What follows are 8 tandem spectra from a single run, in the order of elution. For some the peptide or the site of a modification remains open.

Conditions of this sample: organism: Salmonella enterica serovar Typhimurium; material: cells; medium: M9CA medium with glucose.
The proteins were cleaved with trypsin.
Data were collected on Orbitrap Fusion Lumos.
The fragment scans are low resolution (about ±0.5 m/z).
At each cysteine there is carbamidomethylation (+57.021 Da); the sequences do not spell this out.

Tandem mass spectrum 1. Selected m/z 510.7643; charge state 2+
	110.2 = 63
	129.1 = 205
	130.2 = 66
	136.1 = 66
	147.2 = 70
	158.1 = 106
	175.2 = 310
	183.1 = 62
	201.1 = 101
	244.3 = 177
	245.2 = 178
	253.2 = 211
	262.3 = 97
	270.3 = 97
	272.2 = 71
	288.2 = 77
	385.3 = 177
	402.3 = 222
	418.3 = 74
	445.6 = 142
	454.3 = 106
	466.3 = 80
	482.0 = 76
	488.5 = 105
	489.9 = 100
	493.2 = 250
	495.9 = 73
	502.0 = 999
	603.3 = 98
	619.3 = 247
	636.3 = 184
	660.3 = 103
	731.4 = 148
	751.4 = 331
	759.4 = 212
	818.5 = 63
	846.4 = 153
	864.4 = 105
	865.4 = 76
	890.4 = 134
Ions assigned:
* 158.1 = y1-NH3
* 175.2 = y1
* 245.2 = y2-NH3
* 253.2 = b2-NH3
* 262.3 = y2
* 270.3 = b2
* 385.3 = b3
* 418.3 = y4
* 454.3 = y7++
* 502.0 = precursor-H2O++
* 603.3 = b4
* 619.3 = y5-NH3
* 636.3 = y5
* 660.3 = b5
* 731.4 = a6
* 751.4 = y6
* 759.4 = b6
* 818.5 = a7
* 846.4 = b7
* 890.4 = y7-NH3
Best candidate: LRDW[Dioxidation]GVSR (90%)
Calculated monoisotopic mass: 1019.5148 Da
Residues whose order the peaks leave open: none

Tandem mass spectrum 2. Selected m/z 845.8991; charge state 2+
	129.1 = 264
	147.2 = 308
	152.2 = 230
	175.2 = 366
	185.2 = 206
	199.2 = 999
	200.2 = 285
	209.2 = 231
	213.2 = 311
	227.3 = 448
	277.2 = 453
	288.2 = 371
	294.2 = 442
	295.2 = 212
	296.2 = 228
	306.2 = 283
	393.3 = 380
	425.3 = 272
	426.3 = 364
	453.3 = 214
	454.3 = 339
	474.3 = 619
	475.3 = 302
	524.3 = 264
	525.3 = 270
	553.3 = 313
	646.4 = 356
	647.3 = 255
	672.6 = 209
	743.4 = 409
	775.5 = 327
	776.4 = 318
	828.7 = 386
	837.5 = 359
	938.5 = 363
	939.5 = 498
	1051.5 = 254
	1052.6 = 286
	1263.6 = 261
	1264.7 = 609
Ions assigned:
* 175.2 = y1
* 199.2 = a2
* 209.2 = b2-H2O
* 227.3 = b2
* 288.2 = y2
* 296.2 = b3-H2O
* 474.3 = y4
* 525.3 = b5
* 646.4 = y6
* 775.5 = y7
* 938.5 = y8
* 1051.5 = y9
* 1263.6 = y11
Best candidate: [Acetyl]-ALSNPDLYEGDGELR (85%)
Calculated monoisotopic mass: 1689.7846 Da
Residues whose order the peaks leave open: A1-L2, S3-N4, G10-D11, G12-E13

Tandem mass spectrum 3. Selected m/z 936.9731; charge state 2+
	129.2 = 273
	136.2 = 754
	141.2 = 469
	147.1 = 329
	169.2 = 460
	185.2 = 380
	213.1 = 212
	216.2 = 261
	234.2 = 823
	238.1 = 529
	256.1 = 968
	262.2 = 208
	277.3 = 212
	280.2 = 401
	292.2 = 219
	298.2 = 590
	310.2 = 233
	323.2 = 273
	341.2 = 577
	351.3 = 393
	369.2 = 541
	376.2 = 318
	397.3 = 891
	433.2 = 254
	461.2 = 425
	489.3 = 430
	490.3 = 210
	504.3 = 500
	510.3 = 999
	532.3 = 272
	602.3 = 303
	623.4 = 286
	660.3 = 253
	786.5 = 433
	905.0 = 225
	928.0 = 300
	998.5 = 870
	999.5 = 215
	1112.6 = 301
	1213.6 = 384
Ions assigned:
* 129.2 = y1-H2O
* 136.2 = Imm-Y
* 141.2 = a2
* 147.1 = y1
* 169.2 = b2
* 216.2 = y2-H2O
* 234.2 = y2
* 238.1 = b3-H2O
* 256.1 = b3
* 341.2 = a4
* 351.3 = b4-H2O
* 369.2 = b4
* 397.3 = y3
* 504.3 = a5
* 510.3 = y4
* 532.3 = b5
* 623.4 = y5
* 660.3 = b6
* 786.5 = y6
* 928.0 = precursor-H2O++
* 998.5 = y8
* 999.5 = y8 iso1
* 1112.6 = y9
* 1213.6 = y10
Best candidate: APSLYQTNPN[Deamidated]YILYSK (50%) or APSLYQTNPN[Deamidated]YLLYSK (50%)
These differ only by I and L, which have the same mass.

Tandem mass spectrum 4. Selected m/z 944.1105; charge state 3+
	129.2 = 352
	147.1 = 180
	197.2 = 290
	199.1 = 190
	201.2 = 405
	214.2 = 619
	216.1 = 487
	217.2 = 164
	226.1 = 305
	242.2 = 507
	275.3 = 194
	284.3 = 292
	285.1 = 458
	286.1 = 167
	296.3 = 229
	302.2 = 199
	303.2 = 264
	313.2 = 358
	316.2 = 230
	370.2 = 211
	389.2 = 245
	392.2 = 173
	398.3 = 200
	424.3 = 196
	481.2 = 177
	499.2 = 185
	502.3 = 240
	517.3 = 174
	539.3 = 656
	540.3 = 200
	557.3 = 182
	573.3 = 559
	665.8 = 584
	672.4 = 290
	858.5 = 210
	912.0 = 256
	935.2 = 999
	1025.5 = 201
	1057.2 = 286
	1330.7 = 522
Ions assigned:
* 129.2 = y1-H2O
* 147.1 = y1
* 199.1 = b2-NH3
* 216.1 = b2
* 275.3 = a3
* 285.1 = b3-H2O
* 303.2 = b3
* 392.2 = y4
* 398.3 = b4-H2O
* 499.2 = b5-H2O
* 517.3 = b5
* 539.3 = y5
* 540.3 = y5 iso1
* 665.8 = b13++
* 1057.2 = y19++
Best candidate: SQSITLSPQGSENSLYAGHWM[Oxidation]FTSGK selected as M+1 (85%)
Calculated monoisotopic mass: 2828.3076 Da
Residues whose order the peaks leave open: S1-Q2, I4-T5, L6-S7, P8-N13, S14-M21, T23-G25

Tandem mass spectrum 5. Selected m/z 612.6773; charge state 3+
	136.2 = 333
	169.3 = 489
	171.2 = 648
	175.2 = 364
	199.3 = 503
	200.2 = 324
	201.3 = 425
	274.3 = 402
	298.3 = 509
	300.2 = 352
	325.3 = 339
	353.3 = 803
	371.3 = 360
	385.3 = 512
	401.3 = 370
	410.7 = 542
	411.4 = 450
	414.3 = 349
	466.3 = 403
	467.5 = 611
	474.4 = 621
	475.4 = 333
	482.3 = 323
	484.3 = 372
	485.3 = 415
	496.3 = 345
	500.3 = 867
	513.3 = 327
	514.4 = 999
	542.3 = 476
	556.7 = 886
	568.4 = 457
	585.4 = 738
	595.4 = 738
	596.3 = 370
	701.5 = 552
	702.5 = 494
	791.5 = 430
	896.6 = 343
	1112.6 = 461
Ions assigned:
* 171.2 = a2
* 175.2 = y1
* 199.3 = b2
* 274.3 = y2
* 385.3 = b4
* 474.4 = y4
* 556.7 = y10++
* 568.4 = b12++
* 701.5 = y6
Best candidate: VVADIAGVPAQ[Deamidated]INIAEVR (45%) or VVADIAGVPAQIN[Deamidated]IAEVR (35%)
Positional isomers that this scan does not fully resolve.

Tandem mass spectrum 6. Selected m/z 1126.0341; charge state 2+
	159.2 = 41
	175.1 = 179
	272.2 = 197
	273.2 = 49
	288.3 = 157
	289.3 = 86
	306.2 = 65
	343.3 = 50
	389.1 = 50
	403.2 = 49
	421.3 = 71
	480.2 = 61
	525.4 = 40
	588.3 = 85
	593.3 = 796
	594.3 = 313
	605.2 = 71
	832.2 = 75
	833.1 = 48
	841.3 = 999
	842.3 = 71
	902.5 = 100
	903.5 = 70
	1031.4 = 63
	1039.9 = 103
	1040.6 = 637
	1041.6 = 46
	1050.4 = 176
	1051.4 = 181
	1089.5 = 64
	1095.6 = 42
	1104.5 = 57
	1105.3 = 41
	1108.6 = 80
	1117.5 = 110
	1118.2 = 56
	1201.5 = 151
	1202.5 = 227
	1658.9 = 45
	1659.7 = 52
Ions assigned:
* 175.1 = y1
* 272.2 = b3
* 288.3 = y2-H2O
* 306.2 = y2
* 403.2 = y3-NH3
* 588.3 = y5-NH3
* 593.3 = b6
* 594.3 = b6 iso1
* 605.2 = y5
* 902.5 = y8
* 903.5 = y8 iso1
* 1031.4 = y9
* 1039.9 = y20++
* 1050.4 = b11
* 1201.5 = y11
* 1202.5 = b13-H2O
* 1658.9 = y16
* 1659.7 = y16 iso1
Best candidate: GDVLADGPSTDLGELALGQNMR and a sodium ion in place of a proton (+21.982 Da), position not fixed by the fragments (40%)

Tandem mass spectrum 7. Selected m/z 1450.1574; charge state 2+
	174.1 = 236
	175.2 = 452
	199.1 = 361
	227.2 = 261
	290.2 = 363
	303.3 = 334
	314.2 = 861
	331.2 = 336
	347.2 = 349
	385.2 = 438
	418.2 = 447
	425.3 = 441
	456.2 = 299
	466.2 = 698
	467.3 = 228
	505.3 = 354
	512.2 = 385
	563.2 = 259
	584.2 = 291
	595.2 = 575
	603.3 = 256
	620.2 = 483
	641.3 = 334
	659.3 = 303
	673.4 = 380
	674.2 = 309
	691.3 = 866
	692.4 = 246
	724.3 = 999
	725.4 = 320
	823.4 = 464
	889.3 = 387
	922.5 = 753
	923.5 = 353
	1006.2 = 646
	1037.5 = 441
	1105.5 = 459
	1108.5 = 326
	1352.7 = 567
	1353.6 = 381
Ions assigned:
* 175.2 = y1
* 290.2 = b2
* 303.3 = y2
* 418.2 = b3
* 466.2 = y3
* 467.3 = y3 iso1
* 505.3 = b4
* 595.2 = y4
* 603.3 = b5-NH3
* 620.2 = b5
* 673.4 = b6-H2O
* 691.3 = b6
* 692.4 = b6 iso1
* 724.3 = y5
* 725.4 = y5 iso1
* 823.4 = y6
* 889.3 = b8
* 922.5 = y7
* 923.5 = y7 iso1
* 1006.2 = y17++
* 1037.5 = y8
* 1108.5 = y9
* 1352.7 = y11
* 1353.6 = y11 iso1
Best candidate: AW[Dioxidation]QSDAPTPESPFTPFADVVEEYQR (85%)
Calculated monoisotopic mass: 2898.2984 Da
Residues whose order the peaks leave open: A1-W2, P7-T8, P9-T14, P15-F16

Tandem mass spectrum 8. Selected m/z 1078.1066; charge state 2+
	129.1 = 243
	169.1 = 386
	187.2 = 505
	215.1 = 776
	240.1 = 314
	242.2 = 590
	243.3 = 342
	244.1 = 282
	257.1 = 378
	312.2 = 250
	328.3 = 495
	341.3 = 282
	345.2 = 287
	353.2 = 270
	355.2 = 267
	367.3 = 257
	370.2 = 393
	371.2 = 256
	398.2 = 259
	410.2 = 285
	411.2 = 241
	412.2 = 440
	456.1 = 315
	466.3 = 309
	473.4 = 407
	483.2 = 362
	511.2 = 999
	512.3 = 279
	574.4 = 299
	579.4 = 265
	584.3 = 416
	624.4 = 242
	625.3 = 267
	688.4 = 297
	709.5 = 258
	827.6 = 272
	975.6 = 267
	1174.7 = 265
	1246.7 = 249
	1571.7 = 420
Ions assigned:
* 129.1 = y1-H2O
* 187.2 = a2
* 215.1 = b2
* 328.3 = b3
* 341.3 = y3-H2O
* 456.1 = b4
* 574.4 = y5
* 584.3 = b5
* 1174.7 = y11
Best candidate: TLLQQPDLASLSEALSQLVK selected as M+1 (80%)